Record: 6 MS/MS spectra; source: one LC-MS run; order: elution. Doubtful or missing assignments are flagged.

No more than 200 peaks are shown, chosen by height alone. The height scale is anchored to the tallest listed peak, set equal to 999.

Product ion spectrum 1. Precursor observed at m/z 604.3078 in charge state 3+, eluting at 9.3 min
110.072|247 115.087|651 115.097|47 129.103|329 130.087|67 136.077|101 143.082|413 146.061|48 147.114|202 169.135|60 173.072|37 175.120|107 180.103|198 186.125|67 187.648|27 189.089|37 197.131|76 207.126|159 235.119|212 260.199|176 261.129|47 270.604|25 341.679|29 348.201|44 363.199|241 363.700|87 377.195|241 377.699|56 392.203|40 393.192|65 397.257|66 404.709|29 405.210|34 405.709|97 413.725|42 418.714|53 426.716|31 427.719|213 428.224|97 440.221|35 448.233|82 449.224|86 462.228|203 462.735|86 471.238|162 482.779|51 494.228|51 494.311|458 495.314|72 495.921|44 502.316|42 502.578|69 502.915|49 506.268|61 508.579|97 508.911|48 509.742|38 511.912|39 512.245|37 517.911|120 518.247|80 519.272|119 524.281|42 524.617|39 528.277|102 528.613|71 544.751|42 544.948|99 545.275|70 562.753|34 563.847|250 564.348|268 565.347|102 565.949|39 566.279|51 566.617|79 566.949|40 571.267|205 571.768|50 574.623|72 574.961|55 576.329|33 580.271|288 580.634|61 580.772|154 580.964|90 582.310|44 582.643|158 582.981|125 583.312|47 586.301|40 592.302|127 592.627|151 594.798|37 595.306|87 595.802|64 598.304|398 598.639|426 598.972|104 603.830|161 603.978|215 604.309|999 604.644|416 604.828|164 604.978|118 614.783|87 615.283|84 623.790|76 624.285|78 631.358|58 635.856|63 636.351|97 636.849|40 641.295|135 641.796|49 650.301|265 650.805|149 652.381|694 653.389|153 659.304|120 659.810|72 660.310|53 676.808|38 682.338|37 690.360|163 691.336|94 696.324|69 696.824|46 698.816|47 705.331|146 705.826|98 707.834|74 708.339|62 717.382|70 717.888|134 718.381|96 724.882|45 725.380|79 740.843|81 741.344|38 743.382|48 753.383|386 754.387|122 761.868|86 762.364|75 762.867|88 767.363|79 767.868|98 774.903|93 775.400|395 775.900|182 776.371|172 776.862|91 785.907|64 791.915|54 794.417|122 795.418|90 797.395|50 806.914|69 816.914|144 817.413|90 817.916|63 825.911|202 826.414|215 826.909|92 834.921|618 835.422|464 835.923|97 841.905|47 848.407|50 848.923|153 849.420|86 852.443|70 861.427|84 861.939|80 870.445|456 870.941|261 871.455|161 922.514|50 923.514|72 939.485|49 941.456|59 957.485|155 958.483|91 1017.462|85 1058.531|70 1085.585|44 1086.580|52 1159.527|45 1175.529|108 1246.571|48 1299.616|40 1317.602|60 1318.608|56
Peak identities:
  147.114 y(1) +K
  260.199 y(2) +I
  397.257 y(3) +H
  494.311 y(4) +P
  652.381 y(6) +SA
  870.445 y(7) +W[Dioxidation]
  957.485 y(8) +S
  1058.531 y(9) +T
  598.304 y(10)++ +H
  724.882 y(12)++ +RP
  834.921 y(14)++ +GY
  143.082 b(2) +AA
  519.272 b(5) +GYR
  753.383 b(7) +PH
  377.195 b(7)++
  427.719 b(8)++ +T
  941.456 b(9) +S
  471.238 b(9)++
  1159.527 b(10) +W[Dioxidation]
  580.271 b(10)++
  1246.571 b(11) +S
  623.790 b(11)++
  1317.602 b(12) +A
  659.304 b(12)++
  707.834 b(13)++ +P
  776.371 b(14)++ +H
  129.103 y(1)-H2O
  130.087 y(1)-NH3
  852.443 y(7)-H2O
  939.485 y(8)-H2O
  797.395 y(13)-H2O++
  825.911 y(14)-H2O++
  861.427 y(15)-H2O++
  418.714 b(8)-H2O++
  462.228 b(9)-H2O++
  571.267 b(10)-H2O++
  614.783 b(11)-H2O++
  650.301 b(12)-H2O++
  767.363 b(14)-H2O++
  115.087 a(2)
  604.309 p+++
  189.089 internal-TS
  207.126 internal-PH-CO
  235.119 internal-PH
  393.192 internal-SAPH
  448.233 internal-AGYR
  110.072 imm(H)
  136.077 imm(Y)
  377.699 b(7)++ isotope
  428.224 b(8)++ isotope
  495.314 y(4) isotope
  571.768 b(10)-H2O++ isotope
  580.772 b(10)++ isotope
  604.644 p+++ isotope
  604.978 p+++ 2nd isotope
  615.283 b(11)-H2O++ isotope
  650.805 b(12)-H2O++ isotope
  653.389 y(6) isotope
  659.810 b(12)++ isotope
  660.310 b(12)++ 2nd isotope
  708.339 b(13)++ isotope
  725.380 y(12)++ isotope
  754.387 b(7) isotope
  767.868 b(14)-H2O++ isotope
  826.414 y(14)-H2O++ isotope
  826.909 y(14)-H2O++ 2nd isotope
  835.422 y(14)++ isotope
  835.923 y(14)++ 2nd isotope
  871.455 y(7) isotope
  958.483 y(8) isotope
  1318.608 b(12) isotope
Leading candidate: AAGYRPHTSW[Dioxidation]SAPHIK - 90%
Chemical formula: C81H119N25O23; Calculated monoisotopic mass: 1809.8911 Da; Matched intensity: 55%; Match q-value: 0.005; Protein match: NarG-like domain protein (DEACI_2850, A0A8S0XYH1)

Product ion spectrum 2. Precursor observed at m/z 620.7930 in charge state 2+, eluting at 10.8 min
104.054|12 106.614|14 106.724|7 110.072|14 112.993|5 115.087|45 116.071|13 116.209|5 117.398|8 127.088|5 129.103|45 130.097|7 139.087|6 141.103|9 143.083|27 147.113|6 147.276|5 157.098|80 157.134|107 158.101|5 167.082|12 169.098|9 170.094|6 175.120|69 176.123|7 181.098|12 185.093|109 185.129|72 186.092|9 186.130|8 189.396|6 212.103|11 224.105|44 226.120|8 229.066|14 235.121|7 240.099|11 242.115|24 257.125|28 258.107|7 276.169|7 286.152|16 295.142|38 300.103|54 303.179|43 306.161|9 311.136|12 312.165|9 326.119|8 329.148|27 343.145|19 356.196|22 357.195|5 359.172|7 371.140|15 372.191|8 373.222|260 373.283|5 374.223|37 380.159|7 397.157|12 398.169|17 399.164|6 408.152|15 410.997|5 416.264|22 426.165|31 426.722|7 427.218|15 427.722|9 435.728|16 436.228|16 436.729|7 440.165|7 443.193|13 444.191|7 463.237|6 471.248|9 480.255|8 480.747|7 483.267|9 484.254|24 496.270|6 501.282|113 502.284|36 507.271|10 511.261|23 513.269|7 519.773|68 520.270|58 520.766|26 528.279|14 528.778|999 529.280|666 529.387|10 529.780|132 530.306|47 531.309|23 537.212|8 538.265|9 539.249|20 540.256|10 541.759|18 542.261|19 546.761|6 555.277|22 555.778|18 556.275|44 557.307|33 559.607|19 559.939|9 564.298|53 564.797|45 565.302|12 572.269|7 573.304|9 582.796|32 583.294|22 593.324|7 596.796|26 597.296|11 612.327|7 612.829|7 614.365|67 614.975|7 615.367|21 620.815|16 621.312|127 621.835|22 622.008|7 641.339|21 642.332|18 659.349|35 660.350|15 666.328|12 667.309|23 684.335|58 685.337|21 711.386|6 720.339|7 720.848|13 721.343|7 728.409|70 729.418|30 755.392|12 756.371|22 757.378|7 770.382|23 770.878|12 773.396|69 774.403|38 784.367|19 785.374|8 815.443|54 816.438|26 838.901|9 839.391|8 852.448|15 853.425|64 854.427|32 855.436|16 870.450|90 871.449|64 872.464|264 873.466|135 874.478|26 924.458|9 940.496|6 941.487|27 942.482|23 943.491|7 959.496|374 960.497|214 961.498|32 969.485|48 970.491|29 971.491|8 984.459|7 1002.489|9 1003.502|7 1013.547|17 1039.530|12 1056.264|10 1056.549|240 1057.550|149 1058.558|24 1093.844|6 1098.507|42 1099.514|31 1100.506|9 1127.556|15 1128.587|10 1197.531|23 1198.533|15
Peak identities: none
Leading candidate: no peptide assigned

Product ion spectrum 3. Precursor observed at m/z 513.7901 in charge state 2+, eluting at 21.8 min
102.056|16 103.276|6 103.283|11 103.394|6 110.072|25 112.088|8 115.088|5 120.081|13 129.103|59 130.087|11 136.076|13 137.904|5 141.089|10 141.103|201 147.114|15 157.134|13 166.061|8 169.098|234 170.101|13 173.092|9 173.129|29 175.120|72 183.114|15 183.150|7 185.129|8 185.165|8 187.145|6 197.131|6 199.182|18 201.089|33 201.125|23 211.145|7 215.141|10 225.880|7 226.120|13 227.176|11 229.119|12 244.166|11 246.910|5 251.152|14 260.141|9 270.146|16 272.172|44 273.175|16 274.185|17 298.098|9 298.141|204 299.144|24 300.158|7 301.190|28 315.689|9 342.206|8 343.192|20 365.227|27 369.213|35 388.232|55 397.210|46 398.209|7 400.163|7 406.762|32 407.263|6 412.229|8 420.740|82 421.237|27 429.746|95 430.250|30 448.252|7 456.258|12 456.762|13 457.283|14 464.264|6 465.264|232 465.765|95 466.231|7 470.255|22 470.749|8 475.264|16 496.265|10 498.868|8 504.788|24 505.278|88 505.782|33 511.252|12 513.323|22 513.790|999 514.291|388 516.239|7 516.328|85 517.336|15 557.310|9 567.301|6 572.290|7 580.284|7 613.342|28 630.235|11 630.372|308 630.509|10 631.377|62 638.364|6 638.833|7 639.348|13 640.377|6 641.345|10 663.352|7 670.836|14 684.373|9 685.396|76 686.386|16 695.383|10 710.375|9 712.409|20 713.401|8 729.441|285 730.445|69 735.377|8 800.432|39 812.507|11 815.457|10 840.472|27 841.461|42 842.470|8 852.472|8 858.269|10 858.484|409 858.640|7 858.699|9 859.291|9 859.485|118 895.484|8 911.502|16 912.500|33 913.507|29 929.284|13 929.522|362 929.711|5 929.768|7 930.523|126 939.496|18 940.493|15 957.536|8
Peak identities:
  175.120 y(1) +R
  274.185 y(2) +V
  388.232 y(3) +N
  516.328 y(4) +K
  630.372 y(5) +N
  315.689 y(5)++
  729.441 y(6) +V
  365.227 y(6)++
  858.484 y(7) +E
  429.746 y(7)++
  929.522 y(8) +A
  465.264 y(8)++
  169.098 b(2) +PA
  298.141 b(3) +E
  397.210 b(4) +V
  511.252 b(5) +N
  639.348 b(6) +K
  613.342 y(5)-NH3
  712.409 y(6)-NH3
  840.472 y(7)-H2O
  841.461 y(7)-NH3
  420.740 y(7)-H2O++
  421.237 y(7)-NH3++
  911.502 y(8)-H2O
  912.500 y(8)-NH3
  456.258 y(8)-H2O++
  735.377 b(7)-H2O
  141.103 a(2)
  270.146 a(3)
  369.213 a(4)
  504.788 p-H2O++
  505.278 p-NH3++
  513.790 p++
  173.092 internal-AE-CO
  201.089 internal-AE
  201.125 internal-EV-CO
  229.119 internal-EV
  300.158 internal-AEV
  102.056 imm(E)
  112.088 imm(R-NH3)
  170.101 b(2) isotope
  299.144 b(3) isotope
  398.209 b(4) isotope
  430.250 y(7)++ isotope
  456.762 y(8)-H2O++ isotope
  465.765 y(8)++ isotope
  505.782 p-NH3++ isotope
  514.291 p++ isotope
  517.336 y(4) isotope
  631.377 y(5) isotope
  730.445 y(6) isotope
  842.470 y(7)-NH3 isotope
  913.507 y(8)-NH3 isotope
  930.523 y(8) isotope
Leading candidate: PAEVNKNVR - 99%
Chemical formula: C43H75N15O14; Calculated monoisotopic mass: 1025.5618 Da; Matched intensity: 81%; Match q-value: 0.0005; Protein match: Acetolactate synthase (DEACI_2360, A0A8S0VX83)

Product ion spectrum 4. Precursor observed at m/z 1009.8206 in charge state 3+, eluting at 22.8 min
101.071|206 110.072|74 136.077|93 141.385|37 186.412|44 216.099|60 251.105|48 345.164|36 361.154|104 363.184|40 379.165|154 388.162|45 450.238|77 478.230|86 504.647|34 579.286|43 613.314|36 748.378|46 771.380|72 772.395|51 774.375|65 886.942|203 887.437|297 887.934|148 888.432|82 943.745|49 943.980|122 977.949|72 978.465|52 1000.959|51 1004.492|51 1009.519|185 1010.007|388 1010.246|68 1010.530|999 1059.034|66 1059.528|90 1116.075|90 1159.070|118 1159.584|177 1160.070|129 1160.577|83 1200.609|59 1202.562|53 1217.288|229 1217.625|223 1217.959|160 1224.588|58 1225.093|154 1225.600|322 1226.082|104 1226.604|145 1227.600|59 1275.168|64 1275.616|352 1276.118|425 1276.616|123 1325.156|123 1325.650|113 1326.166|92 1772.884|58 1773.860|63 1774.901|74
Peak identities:
  771.380 y(7)
  1225.600 y(12)
  613.314 y(12)++
  774.375 y(15)++ +HAN
  1773.860 y(17) +PQ[Deamidated]
  887.437 y(17)++
  943.980 y(18)++ +L
  1059.034 y(20)++ +VM
  1116.075 y(21)++ +N
  1225.093 y(23)++ +MS
  1275.616 y(24)++ +T
  1325.156 y(25)++ +V
  251.105 b(2) +YS
  379.165 b(3) +Q
  478.230 b(4) +V
  579.286 b(5) +T
  361.154 b(3)-H2O
  450.238 a(4)
  216.099 internal-SQ
  345.164 internal-NVM
  101.071 imm(Q)
  110.072 imm(H)
  136.077 imm(Y)
  887.934 y(17)++ isotope
  888.432 y(17)++ 2nd isotope
  1059.528 y(20)++ isotope
  1226.604 y(12) isotope
  1227.600 y(12) 2nd isotope
  1276.118 y(24)++ isotope
  1276.616 y(24)++ 2nd isotope
  1325.650 y(25)++ isotope
Leading candidate: YSQVTMSNVMLPQ[Deamidated]HANPSGNVHGGEIMK - 55% / YSQVTMSNVMLPQHAN[Deamidated]PSGNVHGGEIMK - 30%
The fragments leave the site open.
Protein match: Acyl-CoA hydrolase (DEACI_0894, A0A8S0WEL1)

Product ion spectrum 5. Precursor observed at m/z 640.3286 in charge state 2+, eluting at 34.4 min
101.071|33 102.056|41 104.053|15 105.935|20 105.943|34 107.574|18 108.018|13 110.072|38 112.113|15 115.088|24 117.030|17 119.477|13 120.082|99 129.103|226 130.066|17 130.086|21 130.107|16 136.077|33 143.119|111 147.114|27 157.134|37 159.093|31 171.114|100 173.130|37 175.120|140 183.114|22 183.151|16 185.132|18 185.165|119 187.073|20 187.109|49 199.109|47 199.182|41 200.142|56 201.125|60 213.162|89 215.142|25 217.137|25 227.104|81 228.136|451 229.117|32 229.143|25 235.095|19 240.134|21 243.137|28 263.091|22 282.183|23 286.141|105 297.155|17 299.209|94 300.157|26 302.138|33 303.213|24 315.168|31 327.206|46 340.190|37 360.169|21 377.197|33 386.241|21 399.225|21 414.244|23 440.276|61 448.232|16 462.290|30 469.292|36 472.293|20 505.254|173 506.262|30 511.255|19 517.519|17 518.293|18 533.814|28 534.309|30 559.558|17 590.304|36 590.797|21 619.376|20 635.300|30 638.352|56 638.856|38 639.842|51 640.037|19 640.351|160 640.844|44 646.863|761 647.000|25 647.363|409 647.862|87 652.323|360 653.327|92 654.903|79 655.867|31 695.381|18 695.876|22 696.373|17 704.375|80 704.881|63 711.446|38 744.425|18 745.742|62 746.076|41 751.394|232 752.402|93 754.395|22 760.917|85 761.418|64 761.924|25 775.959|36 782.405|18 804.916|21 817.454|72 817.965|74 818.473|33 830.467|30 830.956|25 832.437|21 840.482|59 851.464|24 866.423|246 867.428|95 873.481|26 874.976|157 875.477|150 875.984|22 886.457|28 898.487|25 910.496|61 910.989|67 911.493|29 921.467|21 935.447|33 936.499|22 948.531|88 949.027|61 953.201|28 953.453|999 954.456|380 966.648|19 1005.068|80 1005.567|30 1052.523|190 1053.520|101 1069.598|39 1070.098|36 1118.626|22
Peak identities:
  175.120 y(1) +R
  377.197 y(2) +W[Oxidation]
  448.232 y(3) +A
  505.254 y(4) +G
  652.323 y(5) +F
  751.394 y(6) +V
  866.423 y(7) +D
  953.453 y(8) +S
  1052.523 y(9) +V
  228.136 b(3) +GGL
  327.206 b(4) +V
  360.169 y(2)-NH3
  635.300 y(5)-NH3
  935.447 y(8)-H2O
  511.255 b(6)-H2O
  200.142 a(3)
  299.209 a(4)
  143.119 internal-GL-CO
  171.114 internal-GL
  185.165 internal-LV-CO
  187.109 internal-VS
  213.162 internal-LV
  302.138 internal-VSD
  120.082 imm(F)
  159.093 imm(W)
  506.262 y(4) isotope
  653.327 y(5) isotope
  752.402 y(6) isotope
  867.428 y(7) isotope
  954.456 y(8) isotope
  1053.520 y(9) isotope
Leading candidate: GGLVSDVFGAW[Oxidation]R - 90%
Chemical formula: C58H86N16O17; Calculated monoisotopic mass: 1278.6357 Da; Matched intensity: 45%; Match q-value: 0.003; Protein match: Protein FixC (DEACI_2543, A0A8S0VXG4)

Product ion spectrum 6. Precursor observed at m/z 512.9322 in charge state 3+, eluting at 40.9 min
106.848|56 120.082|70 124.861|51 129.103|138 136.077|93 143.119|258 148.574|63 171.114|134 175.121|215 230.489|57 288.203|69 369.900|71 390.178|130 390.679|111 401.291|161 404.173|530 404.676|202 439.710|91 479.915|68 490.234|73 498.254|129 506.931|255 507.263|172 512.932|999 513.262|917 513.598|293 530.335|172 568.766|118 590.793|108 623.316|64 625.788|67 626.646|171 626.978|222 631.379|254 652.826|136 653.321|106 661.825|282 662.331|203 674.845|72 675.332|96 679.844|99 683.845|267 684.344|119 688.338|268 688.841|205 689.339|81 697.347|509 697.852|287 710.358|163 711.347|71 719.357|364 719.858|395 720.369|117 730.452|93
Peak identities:
  175.121 y(1) +R
  288.203 y(2) +L
  401.291 y(3) +L
  530.335 y(4) +E
  631.379 y(5) +T
  730.452 y(6) +V
  590.793 y(9)++ +PWE[Cation:Ca]
  683.845 y(11)++ +SV
  719.357 y(12)++ +A
  171.114 b(2) +VA
  674.845 y(11)-H2O++
  675.332 y(11)-NH3++
  710.358 y(12)-H2O++
  143.119 a(2)
  506.931 p-H2O+++
  512.932 p+++
  507.263 p-H2O+++ isotope
  513.262 p+++ isotope
  513.598 p+++ 2nd isotope
  684.344 y(11)++ isotope
  719.858 y(12)++ isotope
Leading candidate: VASVPWEVTELLR, carrying a calcium ion in place of two protons (+37.947 Da) at an undetermined site - 90%
Protein match: Succinate--CoA ligase [ADP-forming] subunit alpha (sucD, A0A8S0VX09)

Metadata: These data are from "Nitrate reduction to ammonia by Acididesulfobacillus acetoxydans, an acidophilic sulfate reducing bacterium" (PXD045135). The sample originates from Acididesulfobacillus acetoxydans. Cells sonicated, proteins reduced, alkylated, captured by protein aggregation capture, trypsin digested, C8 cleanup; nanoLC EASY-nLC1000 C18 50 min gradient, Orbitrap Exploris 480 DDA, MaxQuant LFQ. Digestion protease: trypsin. Which instrument and fragmentation? Orbitrap Exploris 480 and HCD.